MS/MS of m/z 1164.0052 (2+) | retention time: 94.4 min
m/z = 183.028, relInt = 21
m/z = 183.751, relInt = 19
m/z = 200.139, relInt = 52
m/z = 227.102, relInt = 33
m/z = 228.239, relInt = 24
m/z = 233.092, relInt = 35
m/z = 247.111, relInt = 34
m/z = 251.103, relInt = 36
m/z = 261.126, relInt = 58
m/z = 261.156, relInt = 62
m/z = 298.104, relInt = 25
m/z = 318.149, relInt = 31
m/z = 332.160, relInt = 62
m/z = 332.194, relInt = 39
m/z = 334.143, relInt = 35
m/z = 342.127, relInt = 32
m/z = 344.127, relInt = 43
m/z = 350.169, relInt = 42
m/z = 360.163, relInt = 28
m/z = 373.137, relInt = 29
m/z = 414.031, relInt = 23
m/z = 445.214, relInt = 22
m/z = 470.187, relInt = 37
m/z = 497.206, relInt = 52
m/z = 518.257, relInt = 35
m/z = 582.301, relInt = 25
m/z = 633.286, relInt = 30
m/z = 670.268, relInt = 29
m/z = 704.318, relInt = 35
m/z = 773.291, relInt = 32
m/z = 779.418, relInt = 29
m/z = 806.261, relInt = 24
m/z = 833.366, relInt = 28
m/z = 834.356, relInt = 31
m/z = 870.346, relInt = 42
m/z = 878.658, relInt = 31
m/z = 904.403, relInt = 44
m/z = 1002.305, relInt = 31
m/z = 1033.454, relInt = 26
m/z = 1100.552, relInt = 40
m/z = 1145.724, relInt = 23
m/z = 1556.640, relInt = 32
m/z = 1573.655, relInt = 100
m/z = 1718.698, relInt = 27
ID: YSVM[+15.9949]LGSPEDQAEAEADADAKN
Assignment confidence: almost certain
Modified residues: oxidation on M4
Error: +2.2 ppm
Matched intensity: 65%
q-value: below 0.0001
Source protein: Small ribosomal subunit protein bS6 (rpsF, Q8KAM1)
Protein positions: 110-131
Taxon: Chlorobaculum tepidum
Observed mass: 2325.996 Da
Stretches of unproven order: Y1-S2, L5-S7, P8-A12, A18-D19, K21-N22
Ions assigned: internal AK at 200.139 | internal PE at 227.102 | b2-H2O at 233.092 | internal VM[+15.9949] at 247.111 | b2 at 251.103 | internal M[+15.9949]L at 261.126 | y2 at 261.156 | internal M[+15.9949]LG at 318.149 | b3-H2O at 332.160 | y3 at 332.194 | internal SVM[+15.9949] at 334.143 | internal PED at 342.127 | b3 at 350.169 | internal EDQ at 373.137 | internal PEDQ at 470.187 | b4 at 497.206 | y5 at 518.257 | y6 at 633.286 | internal PEDQAE at 670.268 | y7 at 704.318 | y8 at 833.366 | y9 at 904.403 | y10 at 1033.454 | y15-NH3 at 1556.640 | y15 at 1573.655

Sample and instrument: The analysed material came from Chlorobaculum tepidum TLS. Sample conditions: material: whole cell lysate; time: 40 hours post incubation. Enzyme: trypsin. Fragmentation | HCD.